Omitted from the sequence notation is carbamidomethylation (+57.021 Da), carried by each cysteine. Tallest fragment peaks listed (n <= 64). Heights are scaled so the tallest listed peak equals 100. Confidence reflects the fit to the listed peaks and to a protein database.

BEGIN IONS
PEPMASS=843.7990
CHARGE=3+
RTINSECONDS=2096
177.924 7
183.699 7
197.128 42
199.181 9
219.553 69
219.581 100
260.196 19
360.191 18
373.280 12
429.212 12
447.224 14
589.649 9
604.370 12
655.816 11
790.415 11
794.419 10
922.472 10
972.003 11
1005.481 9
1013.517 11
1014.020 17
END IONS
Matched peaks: 260.196 = y2; 373.280 = y3; 197.128 = b2; 360.191 = b3; 447.224 = b4; 794.419 = b7; 922.472 = b8; 429.212 = b4-H2O; 1013.517 = b19-H2O^2; 1014.020 = b19-H2O^2 13C
Best match: (+26)-LGYSPLHQAAQQGHTDIVTLLLK
How sure: tentative
Measured neutral mass: 2528.375 Da

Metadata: Digestion protease: trypsin. The peptide ions were fragmented by HCD; the mass spectrometer was Q Exactive HF.